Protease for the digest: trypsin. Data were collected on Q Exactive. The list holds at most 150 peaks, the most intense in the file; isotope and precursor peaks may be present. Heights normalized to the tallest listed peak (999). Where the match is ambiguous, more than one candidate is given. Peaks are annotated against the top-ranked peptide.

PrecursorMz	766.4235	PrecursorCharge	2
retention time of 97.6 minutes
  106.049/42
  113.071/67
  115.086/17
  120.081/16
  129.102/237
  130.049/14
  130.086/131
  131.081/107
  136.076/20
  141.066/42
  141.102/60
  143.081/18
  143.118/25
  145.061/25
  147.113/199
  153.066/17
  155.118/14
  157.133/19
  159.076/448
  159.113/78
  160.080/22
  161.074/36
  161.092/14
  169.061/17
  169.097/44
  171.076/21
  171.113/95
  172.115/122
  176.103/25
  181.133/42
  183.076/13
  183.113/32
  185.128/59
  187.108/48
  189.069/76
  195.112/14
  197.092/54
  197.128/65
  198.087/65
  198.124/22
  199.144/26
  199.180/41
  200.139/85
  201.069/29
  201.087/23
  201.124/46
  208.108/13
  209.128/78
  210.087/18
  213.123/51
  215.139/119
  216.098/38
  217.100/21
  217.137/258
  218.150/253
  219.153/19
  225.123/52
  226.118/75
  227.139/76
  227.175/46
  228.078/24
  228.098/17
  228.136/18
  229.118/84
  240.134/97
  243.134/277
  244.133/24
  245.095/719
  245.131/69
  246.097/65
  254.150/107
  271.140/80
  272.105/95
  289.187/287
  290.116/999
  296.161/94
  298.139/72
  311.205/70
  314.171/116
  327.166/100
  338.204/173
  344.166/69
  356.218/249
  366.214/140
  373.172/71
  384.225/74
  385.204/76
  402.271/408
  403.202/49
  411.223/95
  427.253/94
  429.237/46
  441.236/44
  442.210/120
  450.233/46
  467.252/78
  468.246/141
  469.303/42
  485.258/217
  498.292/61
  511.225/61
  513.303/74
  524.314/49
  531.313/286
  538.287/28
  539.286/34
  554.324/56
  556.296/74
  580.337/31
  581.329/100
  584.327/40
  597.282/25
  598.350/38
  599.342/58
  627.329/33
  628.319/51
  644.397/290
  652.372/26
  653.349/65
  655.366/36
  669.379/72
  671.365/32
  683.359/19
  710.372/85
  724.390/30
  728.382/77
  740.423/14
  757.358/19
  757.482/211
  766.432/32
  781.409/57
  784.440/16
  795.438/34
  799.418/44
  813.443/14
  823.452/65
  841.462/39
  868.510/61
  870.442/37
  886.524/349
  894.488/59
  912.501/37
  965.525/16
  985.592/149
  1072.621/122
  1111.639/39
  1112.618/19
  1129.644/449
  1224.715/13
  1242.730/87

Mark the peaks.
- b3, 290.116
- y11, 1129.644
- b2, 159.076
- y4, 402.271
- y8, 886.524
- y6, 644.397
- y3, 289.187
- y5, 531.313
- int EI, 243.134
- int ML-CO, 217.137
- y2, 218.150
- int EII, 356.218
- y1-H2O, 129.102
- int EIIE, 485.258
- y7, 757.482
- y1, 147.113
- y9, 985.592
- y1-NH3, 130.086
- y10, 1072.621
- b5-H2O, 442.210
- int EI-CO, 215.139
- int ELA, 314.171
- a2, 131.081
- int LG, 171.113
- b3-H2O, 272.105
- int ELA-H2O, 296.161
- int IELA, 427.253
- y12, 1242.730
- y2-H2O, 200.139
- int VE, 229.118
- int SV-CO, 159.113
- int GM, 189.069
- y5-H2O, 513.303
- int GSVE, 373.172
- int ML, 245.131
- y8-H2O, 868.510
- int LA, 185.128
- int EI-H2O, 225.123
- b4, 403.202
- int SV, 187.108
- int II, 227.175
- y2-NH3, 201.124
- int SVEI, 429.237
- int SV-H2O, 169.097
- b2-H2O, 141.066
- int IIEL, 469.303
- int II-CO, 199.180
- y11-H2O, 1111.639
- b9-H2O, 870.442
- int GM-CO, 161.074
- int LG-CO, 143.118
- int GS, 145.061
- b2 M+1, 160.080
- int LA-CO, 157.133
- y11-NH3, 1112.618
- y2 M+1, 219.153
- b8-H2O, 757.358
- int AA, 143.081
- int AA-CO, 115.086
- y12-H2O, 1224.715

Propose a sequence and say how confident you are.
TGMLGSVEIIELAAK
Match confidence: near certain